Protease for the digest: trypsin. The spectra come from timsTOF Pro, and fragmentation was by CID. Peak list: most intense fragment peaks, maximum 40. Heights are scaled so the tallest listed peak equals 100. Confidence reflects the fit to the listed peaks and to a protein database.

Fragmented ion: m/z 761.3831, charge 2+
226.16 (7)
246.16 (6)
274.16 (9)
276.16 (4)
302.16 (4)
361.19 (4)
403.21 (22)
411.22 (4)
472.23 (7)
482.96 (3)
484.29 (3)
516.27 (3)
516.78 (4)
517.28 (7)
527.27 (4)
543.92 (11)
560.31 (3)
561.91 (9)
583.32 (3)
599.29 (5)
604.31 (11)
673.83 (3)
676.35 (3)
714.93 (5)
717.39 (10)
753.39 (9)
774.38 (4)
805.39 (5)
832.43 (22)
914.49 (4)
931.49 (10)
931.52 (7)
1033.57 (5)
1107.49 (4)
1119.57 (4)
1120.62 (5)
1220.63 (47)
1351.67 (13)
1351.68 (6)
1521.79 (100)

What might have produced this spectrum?
1. [+57.0215]-IMTSTVDIKDDAR [probable, 85%]
2. another sequence or form [outside chance, 15%]

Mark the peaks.
1220.63 = y11 | 403.21 = b3 | 832.43 = y7 | 1351.67 = y12 | 604.31 = y5 | 931.49 = y8 | 717.39 = y6 | 274.16 = a2 | 472.23 = b4-H2O | 246.16 = y2 | 805.39 = b7 | 361.19 = y3 | 1119.57 = y10 | 302.16 = b2 | 516.78 = y9++

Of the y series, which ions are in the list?
y2, y3, y5, y6, y7, y8, y9, y10, y11 and y12.

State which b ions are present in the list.
b2, b3 and b7.